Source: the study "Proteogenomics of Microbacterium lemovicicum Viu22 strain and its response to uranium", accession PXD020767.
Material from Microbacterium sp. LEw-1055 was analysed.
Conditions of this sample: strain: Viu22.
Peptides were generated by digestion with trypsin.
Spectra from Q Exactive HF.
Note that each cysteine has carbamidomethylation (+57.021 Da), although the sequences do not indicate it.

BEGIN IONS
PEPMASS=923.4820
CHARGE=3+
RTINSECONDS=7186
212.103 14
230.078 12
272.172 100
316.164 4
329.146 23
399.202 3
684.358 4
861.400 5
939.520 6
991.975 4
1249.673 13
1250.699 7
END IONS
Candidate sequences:
1) NDVLAANYPFATIEPNVGVVSLPDPR	fairly confident, 90%
PTMs: none
Molecular formula: C125H194N32O39
Monoisotopic mass: 2767.4181 Da
Explained intensity: 93%
Bond coverage: 7 of 25
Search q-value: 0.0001
Identified fragments: 272.172 y2 | 329.146 b3 | 212.103 PN internal | 1249.673 y12 | 230.078 b2 | 939.520 y9 | 861.400 b8 | 316.164 PFA internal | 684.358 y6